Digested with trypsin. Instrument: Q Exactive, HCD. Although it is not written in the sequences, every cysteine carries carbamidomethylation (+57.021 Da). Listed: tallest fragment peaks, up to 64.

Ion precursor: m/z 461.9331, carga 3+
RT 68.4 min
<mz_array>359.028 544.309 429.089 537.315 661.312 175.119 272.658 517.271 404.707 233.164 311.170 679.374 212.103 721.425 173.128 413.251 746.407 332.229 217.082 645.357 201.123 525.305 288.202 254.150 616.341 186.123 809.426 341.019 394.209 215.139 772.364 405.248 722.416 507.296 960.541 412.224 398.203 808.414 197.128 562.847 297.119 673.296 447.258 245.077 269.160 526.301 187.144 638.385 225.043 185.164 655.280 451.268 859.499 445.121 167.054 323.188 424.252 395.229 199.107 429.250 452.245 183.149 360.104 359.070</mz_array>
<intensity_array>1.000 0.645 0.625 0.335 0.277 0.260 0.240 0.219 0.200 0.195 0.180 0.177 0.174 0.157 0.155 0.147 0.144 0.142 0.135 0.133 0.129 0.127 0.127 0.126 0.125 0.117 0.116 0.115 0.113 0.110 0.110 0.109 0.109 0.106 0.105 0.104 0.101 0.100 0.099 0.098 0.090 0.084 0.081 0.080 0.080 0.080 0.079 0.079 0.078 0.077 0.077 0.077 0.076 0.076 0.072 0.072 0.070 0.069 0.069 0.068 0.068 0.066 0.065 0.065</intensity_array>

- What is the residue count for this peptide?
  The peptide is 13 residues long.

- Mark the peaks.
  y3 +GKK at 332.229, y4 +D at 447.258, y5 +P at 544.309, y5++ at 272.658, y6 +T at 645.357, y6++ at 323.188, y7 +T at 746.407, y8 +L at 859.499, y9 +T at 960.541, b4 at 424.252, b5 +T at 525.305, b6 +L at 638.385, y4-H2O at 429.250, y5-H2O at 526.301, b5-H2O at 507.296, b7-H2O at 721.425, b7-NH3 at 722.416, a2 at 183.149, internal PNV at 311.170, internal PDGK at 398.203

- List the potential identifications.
  #1 IPNVTLTTPDGKK - near certain